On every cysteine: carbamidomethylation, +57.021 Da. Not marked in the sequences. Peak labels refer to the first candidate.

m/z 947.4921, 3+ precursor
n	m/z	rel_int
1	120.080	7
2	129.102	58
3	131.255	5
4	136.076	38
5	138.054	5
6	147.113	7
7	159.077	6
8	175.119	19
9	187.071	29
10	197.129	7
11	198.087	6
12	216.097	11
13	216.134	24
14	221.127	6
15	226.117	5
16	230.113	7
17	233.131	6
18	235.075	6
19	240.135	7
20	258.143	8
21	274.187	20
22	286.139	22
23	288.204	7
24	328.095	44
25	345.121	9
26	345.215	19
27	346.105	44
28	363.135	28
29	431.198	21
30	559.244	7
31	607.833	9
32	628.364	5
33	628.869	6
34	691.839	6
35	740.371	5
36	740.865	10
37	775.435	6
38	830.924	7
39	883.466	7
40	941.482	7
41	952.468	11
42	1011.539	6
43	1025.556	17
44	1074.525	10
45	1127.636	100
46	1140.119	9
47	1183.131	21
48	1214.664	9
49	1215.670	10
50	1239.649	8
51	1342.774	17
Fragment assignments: 175.12 is y1 | 274.19 is y2 | 775.44 is y7 | 1127.64 is y11 | 628.36 is y12 2+ | 1342.77 is y13 | 1183.13 is y22 2+ | 1239.65 is y23 2+ | 216.10 is b2 | 363.14 is b3 | 198.09 is b2-H2O | 345.12 is b3-H2O | 346.11 is b3-NH3 | 941.48 is precursor-H2O 3+ | 159.08 is internal TG | 216.13 is internal SK | 230.11 is internal TQ | 235.08 is internal SM[Oxidation] | 240.14 is internal PAA | 136.08 is immonium Y | 628.87 is y12 2+ M+1
Proposed peptide: QSM[Oxidation]ISTQNQYSTLSKPAALTGTLEVR
Reliability: strong
Modified residues: oxidation on M3
Chemical formula: C120H202N34O43S
Monoisotopic mass: 2839.4386 Da
Mass error: +5.6 ppm
Backbone bonds with an ion: 9 of 25
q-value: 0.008
Protein's organism: Homo sapiens
Measured neutral mass: 2839.454 Da
Residues the ladder does not order: Q1-S2, S5-L13, P16-L19, T20-E24

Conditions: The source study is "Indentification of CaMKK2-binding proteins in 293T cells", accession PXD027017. The sample originates from Homo sapiens. Sample conditions: strain: HEK293T; material: cells; genotype: Flag empty vector; treatment: pull-down control (Flag empty vector); extract: anti-Flag immunoprecipitate. Digestion enzyme: trypsin. MS/MS on Q Exactive, fragmentation by HCD.